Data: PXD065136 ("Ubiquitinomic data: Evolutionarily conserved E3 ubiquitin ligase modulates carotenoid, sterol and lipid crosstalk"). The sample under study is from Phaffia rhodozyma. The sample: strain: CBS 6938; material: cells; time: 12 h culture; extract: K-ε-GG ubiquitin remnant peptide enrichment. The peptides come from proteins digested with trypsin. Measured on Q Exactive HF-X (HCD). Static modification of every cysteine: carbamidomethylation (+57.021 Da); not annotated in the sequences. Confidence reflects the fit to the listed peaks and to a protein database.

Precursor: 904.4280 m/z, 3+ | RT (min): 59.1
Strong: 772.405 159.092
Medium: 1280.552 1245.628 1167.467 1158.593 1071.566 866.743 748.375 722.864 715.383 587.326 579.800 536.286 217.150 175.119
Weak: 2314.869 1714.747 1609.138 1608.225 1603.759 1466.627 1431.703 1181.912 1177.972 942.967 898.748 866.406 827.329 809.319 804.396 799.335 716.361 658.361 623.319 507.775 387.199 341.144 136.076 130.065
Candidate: ASWEESHPNEIWSSGK(gg)GGAGNIQR
P(correct): 99%
Mods: a diglycine remnant of ubiquitin on K16
Calculated mass: 2710.2484 Da
Mass error: +5.1 ppm
Share of listed intensity explained: 74%
Cleavages seen: 12 of 23
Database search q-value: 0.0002
Taxon: Phaffia rhodozyma
Order not shown by the fragments: A1-H7, P8-E10, G20-Q23
Matched peaks:
  772.405 y8
  159.092 imm. W
  1280.552 b11
  715.383 y7
  175.119 y1
  587.326 y5
  1245.628 y12
  1071.566 y10
  1167.467 b10
  579.800 y11++
  536.286 y10++
  1158.593 y11
  827.329 b7
  623.319 y12++
  507.775 y9++
  1466.627 b12
  658.361 y6
  942.967 y17++
  809.319 b7-H2O
  898.748 prec-NH3+++
  716.361 y13++
  799.335 a7
  387.199 SGK(gg) internal
  1431.703 y13
  341.144 PNE internal